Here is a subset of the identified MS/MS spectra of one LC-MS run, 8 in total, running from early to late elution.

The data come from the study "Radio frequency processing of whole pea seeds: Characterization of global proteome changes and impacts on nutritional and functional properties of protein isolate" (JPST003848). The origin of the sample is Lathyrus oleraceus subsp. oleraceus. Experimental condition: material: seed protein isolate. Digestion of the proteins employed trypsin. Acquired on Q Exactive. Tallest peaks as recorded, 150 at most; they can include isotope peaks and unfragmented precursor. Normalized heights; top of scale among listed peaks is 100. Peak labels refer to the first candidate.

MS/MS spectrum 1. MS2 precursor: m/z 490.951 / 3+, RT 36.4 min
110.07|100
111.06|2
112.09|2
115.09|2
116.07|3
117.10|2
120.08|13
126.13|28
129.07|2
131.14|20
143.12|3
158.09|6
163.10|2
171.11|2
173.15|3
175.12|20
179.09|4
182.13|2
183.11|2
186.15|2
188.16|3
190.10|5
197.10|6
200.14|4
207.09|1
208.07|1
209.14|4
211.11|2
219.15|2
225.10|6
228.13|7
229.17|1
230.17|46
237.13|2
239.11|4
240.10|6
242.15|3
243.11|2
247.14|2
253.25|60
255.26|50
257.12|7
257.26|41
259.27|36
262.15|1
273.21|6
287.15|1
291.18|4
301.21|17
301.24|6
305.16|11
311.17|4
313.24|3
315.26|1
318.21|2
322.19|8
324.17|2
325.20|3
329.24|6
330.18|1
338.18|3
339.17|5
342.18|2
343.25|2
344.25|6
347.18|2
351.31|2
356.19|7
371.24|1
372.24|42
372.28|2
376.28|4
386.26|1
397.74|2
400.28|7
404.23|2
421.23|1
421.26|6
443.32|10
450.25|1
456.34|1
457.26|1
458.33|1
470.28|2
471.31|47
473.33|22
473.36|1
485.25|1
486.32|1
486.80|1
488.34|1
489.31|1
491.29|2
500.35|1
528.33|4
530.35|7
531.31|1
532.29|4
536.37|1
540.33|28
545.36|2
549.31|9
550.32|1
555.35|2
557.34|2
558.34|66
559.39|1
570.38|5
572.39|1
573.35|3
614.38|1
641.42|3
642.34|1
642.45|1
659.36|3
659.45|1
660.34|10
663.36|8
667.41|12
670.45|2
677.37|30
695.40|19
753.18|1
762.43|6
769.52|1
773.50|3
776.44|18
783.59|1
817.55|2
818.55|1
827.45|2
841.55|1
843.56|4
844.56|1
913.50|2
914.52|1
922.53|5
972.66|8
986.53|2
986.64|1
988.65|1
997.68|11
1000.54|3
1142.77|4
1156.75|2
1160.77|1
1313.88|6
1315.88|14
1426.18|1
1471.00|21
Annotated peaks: y1 +R = 175.12; y2 +F = 322.19; y3 +V = 421.26; y4 +Q = 549.31; y5 +Q = 677.37; y6 +V = 776.44; y7 +H = 913.50; y7^2+ = 457.26; y8 +S = 1000.54; b1 +[TMT6plex]-A = 301.21; b2 +A = 372.24; b3 +V = 471.31; b4 +S = 558.34; b5 +H = 695.40; b6^2+ +V = 397.74; b7 +Q = 922.53; y1-NH3 = 158.09; y2-NH3 = 305.16; y3-NH3 = 404.23; y4-H2O = 531.31; y4-NH3 = 532.29; y5-NH3 = 660.34; b4-H2O = 540.33; a1 = 273.21; a2 = 344.25; a3 = 443.32; a4 = 530.35; a5 = 667.41; int. AV-CO = 143.12; int. AV = 171.11; int. SH-CO = 197.10; int. VQ-CO = 200.14; int. SH-H2O = 207.09; int. HV-CO = 209.14; int. VF-CO = 219.15; int. SH = 225.10; int. VQ = 228.13; int. HV = 237.13; int. VF = 247.14; int. QQ = 257.12; int. VSH = 324.17; int. VQQ = 356.19; immonium H = 110.07; immonium R-NH3 = 112.09; immonium F = 120.08; intact tag = 230.17; tag reporter = 126.13; tag reporter = 131.14; y4 isotope = 550.32
ID: [TMT6plex]-AAVSHVQQVFR
Estimated confidence: 0.99
Also possible: nothing close
Calculated monoisotopic mass: 1469.8306 Da
Bond coverage: 10 of 10
Neutral mass: 1469.831 Da
Probable second peptide in the scan: [TMT6plex]-VAVAAK[TMT6plex]PK[TMT6plex]/3 at m/z 491.00, with y1 = 376.28; b2 = 400.28; y2 = 473.33; b4 = 570.38; b5 = 641.42; y5 = 972.66; y7 = 1142.77

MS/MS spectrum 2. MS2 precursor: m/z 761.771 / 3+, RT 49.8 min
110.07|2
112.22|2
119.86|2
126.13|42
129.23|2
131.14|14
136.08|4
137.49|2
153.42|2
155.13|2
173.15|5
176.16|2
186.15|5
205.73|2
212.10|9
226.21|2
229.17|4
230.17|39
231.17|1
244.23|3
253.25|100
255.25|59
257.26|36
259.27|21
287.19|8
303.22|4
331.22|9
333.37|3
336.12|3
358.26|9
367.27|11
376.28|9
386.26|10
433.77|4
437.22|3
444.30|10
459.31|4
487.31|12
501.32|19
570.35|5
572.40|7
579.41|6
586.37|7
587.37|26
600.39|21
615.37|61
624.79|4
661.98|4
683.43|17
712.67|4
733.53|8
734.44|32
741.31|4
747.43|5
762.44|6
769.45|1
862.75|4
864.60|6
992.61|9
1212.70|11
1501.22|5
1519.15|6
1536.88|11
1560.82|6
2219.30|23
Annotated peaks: y1 +K[TMT6plex] = 376.28; y2 +K[TMT6plex] = 733.53; y2^2+ = 367.27; y5 +GSD = 992.61; y7 +GY = 1212.70; y10 +PNI = 1536.88; b1 +[TMT6plex]-G = 287.19; b2 +V = 386.26; b3 +T = 487.31; b4 +L = 600.39; b5 +M[Oxidation] = 747.43; b5-CH4SO = 683.43; a2 = 358.26; a3 = 459.31; a4 = 572.40; immonium Y = 136.08; intact tag = 230.17; tag reporter = 126.13; tag reporter = 131.14; intact tag isotope = 231.17
ID: [TMT6plex]-GVTLM[Oxidation]PNIGYGSDK[TMT6plex]K[TMT6plex]
Estimated confidence: 0.99
Also possible: nothing close
Calculated monoisotopic mass: 2282.2913 Da
Bond coverage: 9 of 14
Neutral mass: 2282.291 Da

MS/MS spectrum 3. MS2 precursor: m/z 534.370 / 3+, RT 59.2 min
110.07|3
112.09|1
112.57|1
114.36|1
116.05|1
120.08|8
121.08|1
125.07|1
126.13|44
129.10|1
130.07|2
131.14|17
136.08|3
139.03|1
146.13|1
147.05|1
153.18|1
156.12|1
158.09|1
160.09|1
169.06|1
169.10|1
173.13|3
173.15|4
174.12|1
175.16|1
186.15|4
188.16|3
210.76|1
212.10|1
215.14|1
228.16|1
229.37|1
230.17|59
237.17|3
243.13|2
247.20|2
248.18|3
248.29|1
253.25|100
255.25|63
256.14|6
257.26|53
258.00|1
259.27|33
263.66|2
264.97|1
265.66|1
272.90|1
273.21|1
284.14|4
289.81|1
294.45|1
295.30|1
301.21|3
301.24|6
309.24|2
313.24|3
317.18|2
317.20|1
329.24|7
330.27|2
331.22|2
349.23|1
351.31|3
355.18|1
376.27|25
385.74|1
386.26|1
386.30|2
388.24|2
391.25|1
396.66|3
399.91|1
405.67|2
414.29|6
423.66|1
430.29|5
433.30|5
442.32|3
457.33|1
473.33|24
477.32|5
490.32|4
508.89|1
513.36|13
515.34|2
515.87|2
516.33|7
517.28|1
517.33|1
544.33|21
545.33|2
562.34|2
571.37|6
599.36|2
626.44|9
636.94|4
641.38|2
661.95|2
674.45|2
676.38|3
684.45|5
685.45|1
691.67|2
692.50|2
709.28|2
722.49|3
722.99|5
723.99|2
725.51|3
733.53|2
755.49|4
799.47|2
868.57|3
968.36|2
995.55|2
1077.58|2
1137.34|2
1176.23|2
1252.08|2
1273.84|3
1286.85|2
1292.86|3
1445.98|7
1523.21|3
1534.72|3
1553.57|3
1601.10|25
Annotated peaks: y1 +K[TMT6plex] = 376.27; y2 +K[TMT6plex] = 733.53; y5^2+ +LAL = 515.87; y7^2+ +LE = 636.94; b1 +[TMT6plex]-V = 329.24; b2 +L = 442.32; b3 +E = 571.37; b4 +L = 684.45; b5 +A = 755.49; b6 +L = 868.57; a1 = 301.24; prec = 1601.10; intact tag = 230.17; tag reporter = 126.13; tag reporter = 131.14; b4 isotope = 685.45
ID: [TMT6plex]-VLELALK[TMT6plex]K[TMT6plex]
Estimated confidence: 0.90
Also possible: nothing close
Calculated monoisotopic mass: 1600.0896 Da
Bond coverage: 7 of 7
Neutral mass: 1600.088 Da
Probable second peptide in the scan: [TMT6plex]-AIVIVTVNEGK[TMT6plex]/3 at m/z 534.34, with b2 = 414.29; y2 = 433.30; b3 = 513.36; y3 = 562.34; b4 = 626.44; y4 = 676.38; b5 = 725.51

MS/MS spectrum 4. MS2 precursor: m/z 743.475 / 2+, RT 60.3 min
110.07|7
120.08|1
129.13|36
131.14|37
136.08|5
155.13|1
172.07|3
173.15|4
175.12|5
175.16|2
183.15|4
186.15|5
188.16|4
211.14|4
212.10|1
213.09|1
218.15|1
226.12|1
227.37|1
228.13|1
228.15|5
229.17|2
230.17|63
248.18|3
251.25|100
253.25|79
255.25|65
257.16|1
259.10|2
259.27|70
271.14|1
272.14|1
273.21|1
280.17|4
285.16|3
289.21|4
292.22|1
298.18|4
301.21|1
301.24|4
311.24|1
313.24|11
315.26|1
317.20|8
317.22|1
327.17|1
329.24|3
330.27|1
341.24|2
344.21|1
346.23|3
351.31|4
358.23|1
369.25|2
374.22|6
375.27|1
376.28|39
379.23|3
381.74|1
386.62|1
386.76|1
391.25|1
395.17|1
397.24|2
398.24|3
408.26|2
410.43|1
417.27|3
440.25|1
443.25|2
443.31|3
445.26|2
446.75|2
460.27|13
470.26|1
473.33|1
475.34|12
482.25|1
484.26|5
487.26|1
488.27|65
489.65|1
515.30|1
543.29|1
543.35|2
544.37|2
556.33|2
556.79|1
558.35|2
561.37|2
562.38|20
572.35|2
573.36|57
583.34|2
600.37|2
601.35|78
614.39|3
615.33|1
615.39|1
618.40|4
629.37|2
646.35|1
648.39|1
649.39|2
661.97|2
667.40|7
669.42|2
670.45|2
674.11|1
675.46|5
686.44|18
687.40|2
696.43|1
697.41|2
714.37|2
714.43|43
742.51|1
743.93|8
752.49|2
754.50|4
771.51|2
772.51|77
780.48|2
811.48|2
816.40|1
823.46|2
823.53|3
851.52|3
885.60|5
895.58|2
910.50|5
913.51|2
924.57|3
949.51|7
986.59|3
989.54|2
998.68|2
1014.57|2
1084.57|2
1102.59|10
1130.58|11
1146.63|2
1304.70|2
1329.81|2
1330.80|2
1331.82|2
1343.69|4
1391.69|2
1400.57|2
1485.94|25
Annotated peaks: y1 +K[TMT6plex] = 376.28; y2 +V = 475.34; y3 +S = 562.38; y4 +L = 675.46; y5 +P = 772.51; y5^2+ = 386.76; y6 +I = 885.60; y6^2+ = 443.31; y7 +L = 998.68; b1 +[TMT6plex]-S = 317.20; b2 +G = 374.22; b3 +N = 488.27; b4 +L = 601.35; b5 +I = 714.43; b6 +P = 811.48; b7 +L = 924.57; y3-H2O = 544.37; y5-H2O = 754.50; b3-H2O = 470.26; b4-H2O = 583.34; b5-H2O = 696.43; b5-NH3 = 697.41; a1 = 289.21; a2 = 346.23; a3 = 460.27; a4 = 573.36; a5 = 686.44; prec = 1485.94; int. PLS-H2O = 280.17; int. GNL = 285.16; int. PLS = 298.18; int. PLSV = 397.24; int. GNLI = 398.24; intact tag = 230.17; tag reporter = 129.13; tag reporter = 131.14
ID: [TMT6plex]-SGNLIPLSVK[TMT6plex]
Estimated confidence: 0.99
Also possible: nothing close
Calculated monoisotopic mass: 1484.9332 Da
Bond coverage: 9 of 9
Neutral mass: 1484.935 Da

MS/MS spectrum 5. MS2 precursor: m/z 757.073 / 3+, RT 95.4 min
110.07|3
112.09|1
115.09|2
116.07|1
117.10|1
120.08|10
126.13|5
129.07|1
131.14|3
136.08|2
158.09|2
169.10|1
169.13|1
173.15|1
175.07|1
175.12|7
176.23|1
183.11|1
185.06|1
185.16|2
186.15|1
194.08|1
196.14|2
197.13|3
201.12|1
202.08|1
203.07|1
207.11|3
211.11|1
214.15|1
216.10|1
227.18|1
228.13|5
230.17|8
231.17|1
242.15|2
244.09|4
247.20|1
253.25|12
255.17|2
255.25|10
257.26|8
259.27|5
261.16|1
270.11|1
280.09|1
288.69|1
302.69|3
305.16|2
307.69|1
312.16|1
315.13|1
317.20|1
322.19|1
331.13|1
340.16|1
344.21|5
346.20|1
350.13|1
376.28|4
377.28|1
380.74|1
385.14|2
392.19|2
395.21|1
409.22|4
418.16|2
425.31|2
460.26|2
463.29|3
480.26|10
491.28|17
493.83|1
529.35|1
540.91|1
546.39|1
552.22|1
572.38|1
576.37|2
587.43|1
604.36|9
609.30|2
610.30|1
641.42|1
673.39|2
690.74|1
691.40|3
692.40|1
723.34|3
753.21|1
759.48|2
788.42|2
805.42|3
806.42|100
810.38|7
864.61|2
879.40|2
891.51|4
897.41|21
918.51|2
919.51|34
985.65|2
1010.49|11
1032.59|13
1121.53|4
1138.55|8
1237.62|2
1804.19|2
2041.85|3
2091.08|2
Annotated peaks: y1 +R = 175.12; y2 +F = 322.19; y3 +S = 409.22; y4 +A = 480.26; y5 +E = 609.30; y6 +N = 723.34; y7 +S = 810.38; y8 +S = 897.41; y9 +L = 1010.49; y10 +Q = 1138.55; y11 +V = 1237.62; b1 +[TMT6plex]-N = 344.21; b2 +F = 491.28; b3 +I = 604.36; b4 +S = 691.40; b5 +D = 806.42; b6 +I = 919.51; b7 +I = 1032.59; y1-NH3 = 158.09; y2-NH3 = 305.16; y3-NH3 = 392.19; y8-H2O = 879.40; y10-NH3 = 1121.53; b4-H2O = 673.39; b5-H2O = 788.42; a2 = 463.29; a3 = 576.37; a6 = 891.51; int. SS = 175.07; int. IS-H2O = 183.11; int. SD-H2O = 185.06; int. IS = 201.12; int. SN = 202.08; int. SD = 203.07; int. QL-CO = 214.15; int. NE-CO = 216.10; int. II = 227.18; int. VQ = 228.13; int. QL = 242.15; int. NE = 244.09; int. FI = 261.16; int. NEA = 315.13; int. SNE = 331.13; int. SSNE = 418.16; immonium R-NH3 = 112.09; immonium F = 120.08; intact tag = 230.17; tag reporter = 126.13; tag reporter = 131.14; intact tag isotope = 231.17; y5 isotope = 610.30; b4 isotope = 692.40
ID: [TMT6plex]-NFISDIIVQLSSNEASFR
Estimated confidence: 0.99
Also possible: nothing close
Calculated monoisotopic mass: 2268.1953 Da
Bond coverage: 17 of 17
Neutral mass: 2268.197 Da

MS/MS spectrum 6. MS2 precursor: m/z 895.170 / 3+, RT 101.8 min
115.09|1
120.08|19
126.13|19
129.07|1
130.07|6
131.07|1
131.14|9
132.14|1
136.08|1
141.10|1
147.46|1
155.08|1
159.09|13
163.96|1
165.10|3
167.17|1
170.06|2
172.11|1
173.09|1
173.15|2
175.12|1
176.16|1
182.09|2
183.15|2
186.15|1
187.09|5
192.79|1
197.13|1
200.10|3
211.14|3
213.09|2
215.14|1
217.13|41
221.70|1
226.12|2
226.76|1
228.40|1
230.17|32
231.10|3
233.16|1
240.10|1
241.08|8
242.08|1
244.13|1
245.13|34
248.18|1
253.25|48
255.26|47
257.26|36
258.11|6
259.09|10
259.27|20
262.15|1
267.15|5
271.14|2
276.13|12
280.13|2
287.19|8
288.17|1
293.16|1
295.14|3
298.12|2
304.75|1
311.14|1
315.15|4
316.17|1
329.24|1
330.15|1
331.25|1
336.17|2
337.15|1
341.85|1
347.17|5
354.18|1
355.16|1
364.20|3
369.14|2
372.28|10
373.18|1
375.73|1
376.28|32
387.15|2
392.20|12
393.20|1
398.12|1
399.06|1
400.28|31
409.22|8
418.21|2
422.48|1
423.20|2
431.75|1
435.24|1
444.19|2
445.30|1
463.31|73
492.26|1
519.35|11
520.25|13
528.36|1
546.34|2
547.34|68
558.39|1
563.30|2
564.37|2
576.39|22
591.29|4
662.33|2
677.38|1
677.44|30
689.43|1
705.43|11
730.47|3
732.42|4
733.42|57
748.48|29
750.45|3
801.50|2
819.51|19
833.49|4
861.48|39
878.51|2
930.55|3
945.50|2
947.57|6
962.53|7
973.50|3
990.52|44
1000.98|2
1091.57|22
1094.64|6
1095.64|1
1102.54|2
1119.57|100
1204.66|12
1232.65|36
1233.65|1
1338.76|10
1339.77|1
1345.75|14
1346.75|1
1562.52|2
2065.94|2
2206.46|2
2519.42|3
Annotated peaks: y1 +K[TMT6plex] = 376.28; y2 +S = 463.31; y3 +L = 576.39; y4 +T = 677.44; y5 +A = 748.48; y6 +A = 819.51; y7 +Q = 947.57; y8 +F = 1094.64; y10 +PF = 1338.76; b1 +[TMT6plex]-G = 287.19; b2 +I = 400.28; b3 +F = 547.34; b4 +W = 733.42; b5 +Q = 861.48; b6 +E = 990.52; b7 +E = 1119.57; b8 +I = 1232.65; b9 +I = 1345.75; y2-H2O = 445.30; y5-H2O = 730.47; y6-H2O = 801.50; y7-NH3 = 930.55; b6-NH3 = 973.50; b7-NH3 = 1102.54; a2 = 372.28; a3 = 519.35; a4 = 705.43; a5 = 833.49; a6 = 962.53; a7 = 1091.57; a8 = 1204.66; int. AT-H2O = 155.08; int. QA-CO = 172.11; int. AT = 173.09; int. IP-CO = 183.15; int. TL-H2O = 197.13; int. QA = 200.10; int. IP = 211.14; int. TL = 215.14; int. PF-CO = 217.13; int. AAT-H2O = 226.12; int. EE-CO = 231.10; int. QE-H2O = 240.10; int. EE-H2O = 241.08; int. AAT = 244.13; int. PF = 245.13; int. QE = 258.11; int. EE = 259.09; int. FF-CO = 267.15; int. QAA = 271.14; int. FQ = 276.13; int. FF = 295.14; int. WQ = 315.15; int. FQA = 347.17; int. QEE-H2O = 369.14; int. QEE = 387.15; int. PFF = 392.20; int. FQAA = 418.21; int. FFQ = 423.20; int. WQE = 444.19; int. PFFQ = 520.25; int. PFFQA = 591.29; int. PFFQAA = 662.33; immonium F = 120.08; immonium W = 159.09; intact tag = 230.17; tag reporter = 126.13; tag reporter = 131.14; tag reporter isotope = 132.14; int. PFF isotope = 393.20; y8 isotope = 1095.64; b8 isotope = 1233.65; y10 isotope = 1339.77; b9 isotope = 1346.75
ID: [TMT6plex]-GIFWQEEIIPFFQAATLSK[TMT6plex]
Estimated confidence: 0.99
Also possible: nothing close
Calculated monoisotopic mass: 2682.4827 Da
Bond coverage: 17 of 18
Neutral mass: 2682.488 Da

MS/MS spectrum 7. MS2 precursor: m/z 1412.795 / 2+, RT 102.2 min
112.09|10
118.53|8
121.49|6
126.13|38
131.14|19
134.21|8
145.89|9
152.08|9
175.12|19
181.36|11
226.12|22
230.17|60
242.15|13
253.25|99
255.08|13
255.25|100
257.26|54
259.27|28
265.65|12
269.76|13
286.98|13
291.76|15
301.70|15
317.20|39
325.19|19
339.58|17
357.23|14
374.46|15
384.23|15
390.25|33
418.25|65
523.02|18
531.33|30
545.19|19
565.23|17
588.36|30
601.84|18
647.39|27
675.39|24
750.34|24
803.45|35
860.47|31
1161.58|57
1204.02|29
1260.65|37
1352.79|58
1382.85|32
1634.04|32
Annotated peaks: y1 +R = 175.12; y13 = 1352.79; b1 +[TMT6plex]-S = 317.20; b2 +T = 418.25; b3 +L = 531.33; b4 +G = 588.36; b5 +S = 675.39; b6 +Q = 803.45; b7 +G = 860.47; b9 +WD = 1161.58; b10 +V = 1260.65; a2 = 390.25; a5 = 647.39; int. PGA = 226.12; int. VPGA = 325.19; immonium R-NH3 = 112.09; intact tag = 230.17; tag reporter = 126.13; tag reporter = 131.14
ID: [TMT6plex]-STLGSQGWDVIVPGAVLGTLLQVER
Estimated confidence: 0.90
Also possible: nothing close
Calculated monoisotopic mass: 2823.5697 Da
Bond coverage: 11 of 24
Neutral mass: 2823.575 Da

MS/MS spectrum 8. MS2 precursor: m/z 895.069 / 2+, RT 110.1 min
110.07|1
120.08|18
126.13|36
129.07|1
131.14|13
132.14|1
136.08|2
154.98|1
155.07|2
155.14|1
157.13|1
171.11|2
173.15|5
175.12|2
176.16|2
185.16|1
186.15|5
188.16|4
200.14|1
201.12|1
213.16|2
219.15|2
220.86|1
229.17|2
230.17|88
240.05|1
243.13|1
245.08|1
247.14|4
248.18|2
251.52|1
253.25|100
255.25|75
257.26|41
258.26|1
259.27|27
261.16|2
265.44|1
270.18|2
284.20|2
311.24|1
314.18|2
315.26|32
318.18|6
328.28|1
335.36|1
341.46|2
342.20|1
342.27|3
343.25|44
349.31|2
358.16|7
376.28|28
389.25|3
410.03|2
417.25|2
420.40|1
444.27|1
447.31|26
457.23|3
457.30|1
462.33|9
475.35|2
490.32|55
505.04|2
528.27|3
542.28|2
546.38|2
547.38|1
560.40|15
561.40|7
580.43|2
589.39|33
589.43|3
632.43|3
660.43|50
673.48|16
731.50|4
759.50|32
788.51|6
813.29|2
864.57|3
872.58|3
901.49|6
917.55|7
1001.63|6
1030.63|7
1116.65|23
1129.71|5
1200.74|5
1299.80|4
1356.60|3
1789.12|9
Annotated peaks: y1 +K[TMT6plex] = 376.28; y2 +A = 447.31; y3 +L = 560.40; y4 +L = 673.48; y5 +D = 788.51; y6 +E = 917.55; y7 +I = 1030.63; y8 +V = 1129.71; y9 +A = 1200.74; y10 +V = 1299.80; b1 +[TMT6plex]-I = 343.25; b2 +F = 490.32; b3 +V = 589.39; b4 +A = 660.43; b5 +V = 759.50; b6 +I = 872.58; b7 +E = 1001.63; b8 +D = 1116.65; a1 = 315.26; a2 = 462.33; a4 = 632.43; a5 = 731.50; prec = 1789.12; int. VA = 171.11; int. VI-CO = 185.16; int. VI = 213.16; int. FV-CO = 219.15; int. IE = 243.13; int. ED = 245.08; int. FV = 247.14; int. VAV = 270.18; int. AVI = 284.20; int. FVA = 318.18; int. VIE = 342.20; int. IED = 358.16; int. FVAV = 417.25; int. VIED = 457.23; immonium F = 120.08; intact tag = 230.17; tag reporter = 126.13; tag reporter = 131.14; tag reporter isotope = 132.14; y3 isotope = 561.40
ID: [TMT6plex]-IFVAVIEDLLAK[TMT6plex]
Estimated confidence: 0.99
Also possible: nothing close
Calculated monoisotopic mass: 1788.1167 Da
Bond coverage: 11 of 11
Neutral mass: 1788.123 Da